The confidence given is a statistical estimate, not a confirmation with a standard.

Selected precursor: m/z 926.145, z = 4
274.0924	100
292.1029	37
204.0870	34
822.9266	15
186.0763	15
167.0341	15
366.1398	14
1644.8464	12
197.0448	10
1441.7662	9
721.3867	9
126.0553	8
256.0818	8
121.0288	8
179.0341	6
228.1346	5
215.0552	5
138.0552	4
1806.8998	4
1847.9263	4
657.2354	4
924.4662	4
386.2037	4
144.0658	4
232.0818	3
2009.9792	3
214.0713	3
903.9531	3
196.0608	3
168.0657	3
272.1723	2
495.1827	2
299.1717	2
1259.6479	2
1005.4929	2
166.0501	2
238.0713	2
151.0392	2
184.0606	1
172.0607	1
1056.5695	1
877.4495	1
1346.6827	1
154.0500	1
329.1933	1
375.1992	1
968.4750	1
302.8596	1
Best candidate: none found
Measured neutral mass: 3700.551 Da

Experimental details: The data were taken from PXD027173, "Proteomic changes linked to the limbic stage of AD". Sample: Homo sapiens. Sample conditions: material: brain tissue, entorhinal cortex; clinical group: Alzheimer's disease (Braak stage III-IV); extract: Fe(III)-IMAC phosphopeptide enrichment. The peptides come from proteins digested with trypsin. For these measurements the instrument was Q Exactive HF and fragmentation was done by HCD.